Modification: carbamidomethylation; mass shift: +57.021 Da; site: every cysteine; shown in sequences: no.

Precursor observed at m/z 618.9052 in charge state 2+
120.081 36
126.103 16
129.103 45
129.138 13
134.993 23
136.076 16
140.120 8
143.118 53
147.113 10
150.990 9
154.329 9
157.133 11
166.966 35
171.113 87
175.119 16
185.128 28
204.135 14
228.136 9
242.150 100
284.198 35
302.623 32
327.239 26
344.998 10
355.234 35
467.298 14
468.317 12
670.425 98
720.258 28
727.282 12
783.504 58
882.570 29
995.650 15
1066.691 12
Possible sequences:
#1 AVALVLPQLKGK, 99%
Molecular formula: C58H105N15O14 | Calculated mass: 1235.7965 Da | Precursor error: -0.6 ppm | Cleavages seen: 7 of 11 | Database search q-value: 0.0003 | Protein match: Glyceraldehyde-3-phosphate dehydrogenase (LOC100829538, A0A0Q3LKL4) | Protein positions: 297-308 | Taxon: Brachypodium distachyon | Residues the ladder does not order: A1-V2, P7-K10
Matched peaks: 129.10 = y1-H2O | 143.12 = a2 | 147.11 = y1 | 157.13 = internal AL-CO | 171.11 = b2 | 185.13 = internal AL | 204.14 = y2 | 242.15 = b3 | 284.20 = internal VAL | 327.24 = a4 | 355.23 = b4 | 467.30 = internal PQLK | 670.43 = y6 | 783.50 = y7 | 882.57 = y8 | 995.65 = y9 | 1066.69 = y10

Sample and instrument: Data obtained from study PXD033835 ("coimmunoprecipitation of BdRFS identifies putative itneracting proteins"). Organism: Brachypodium distachyon. The study looks for proteins that interact with the Brachypodium distachyon Regulator of Stress and Flowering protein (BdRFS) in healthy leaf tissue. An N-terminally His-SUMO-tagged BdRFS, truncated by its first 45 residues to make it soluble, was used as bait for co-immunoprecipitation, and the eluted proteins were identified by LC-MS/MS. Sample details: material: leaf; health: healthy; extract: co-immunoprecipitation eluate, in-gel trypsin digest. For digestion, trypsin was used. The experiment used Q Exactive HF as its mass spectrometer. The peak lists were processed by MaxQuant, which moves fragments of known charge to their 1+ m/z.